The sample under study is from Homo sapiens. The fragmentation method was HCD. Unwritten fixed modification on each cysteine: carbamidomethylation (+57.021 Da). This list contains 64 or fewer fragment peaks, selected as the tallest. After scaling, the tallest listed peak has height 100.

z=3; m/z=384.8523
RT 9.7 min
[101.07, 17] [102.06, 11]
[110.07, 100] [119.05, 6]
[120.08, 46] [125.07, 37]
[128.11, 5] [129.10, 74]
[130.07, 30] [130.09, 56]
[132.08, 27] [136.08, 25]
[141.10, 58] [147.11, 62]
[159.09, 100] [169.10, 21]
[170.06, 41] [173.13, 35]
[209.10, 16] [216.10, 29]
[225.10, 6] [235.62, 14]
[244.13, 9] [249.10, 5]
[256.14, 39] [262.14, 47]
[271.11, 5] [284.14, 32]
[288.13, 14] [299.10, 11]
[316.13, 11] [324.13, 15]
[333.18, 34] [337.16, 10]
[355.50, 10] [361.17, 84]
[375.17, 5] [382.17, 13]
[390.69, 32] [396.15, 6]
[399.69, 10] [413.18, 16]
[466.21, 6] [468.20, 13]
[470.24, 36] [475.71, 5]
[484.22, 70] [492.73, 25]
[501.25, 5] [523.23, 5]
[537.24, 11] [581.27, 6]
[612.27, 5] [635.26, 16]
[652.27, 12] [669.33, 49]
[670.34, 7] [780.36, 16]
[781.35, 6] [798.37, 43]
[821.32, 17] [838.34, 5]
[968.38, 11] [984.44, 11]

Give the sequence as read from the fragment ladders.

The neutral mass is 1151.535 Da for the 3+ precursor at m/z 384.8523.

The y ions, taken from the C-terminus, build up from water plus a proton (19.018):
y1 147.11: +128.09 = K
y2 262.14: +115.03 = D
y3 333.18: +71.04 = A
y4 470.24: +137.06 = H
y6 669.33: +199.09 = maybe A + Q; order not shown
y7 798.37: +129.04 = E
Delta mass, final y ion to intact peptide (MH+): 354.17 = a gap (residues unknown)

b ions in order from the N-terminus, measured from a proton (1.007):
b2 169.10: +168.09 = maybe A + P; order not shown
b4 484.22: +315.12 = maybe E + W; order not shown

Across the two ladders, b 169.10 to the complement of y 798.37: 186.08 = W

So far the sequence reads <168.09>WE<199.09>HADK, with masses in place of the unread parts.

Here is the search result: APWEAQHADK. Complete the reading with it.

The gap of 168.09 is AP, calculated 168.090.
The gap of 199.09 is AQ, calculated 199.096.
Calculated mass 1151.536 Da; observed 1151.535 Da.

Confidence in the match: 0.99
Labelled peaks: [(159.09, "immonium W"), (110.07, "immonium H"), (361.17, "y9^3+"), (129.10, "y1-18"), (484.22, "b4"), (147.11, "y1"), (141.10, "a2"), (130.09, "y1-17"), (669.33, "y6"), (262.14, "y2"), (798.37, "y7"), (256.14, "int(PW-28)"), (470.24, "y4"), (333.18, "y3"), (390.69, "y7-18^2+"), (284.14, "int(PW)"), (492.73, "y8^2+"), (169.10, "b2"), (101.07, "immonium Q"), (209.10, "int(HA)"), (780.36, "y7-18"), (413.18, "int(PWE)"), (324.13, "int(HAD)"), (288.13, "int(WE-28)"), (235.62, "y4^2+"), (316.13, "int(WE)"), (102.06, "immonium E"), (399.69, "y7^2+"), (337.16, "b3-18"), (244.13, "y2-18"), (581.27, "y5-17"), (781.35, "y7-17"), (466.21, "b4-18"), (612.27, "int(PWEAQ)")]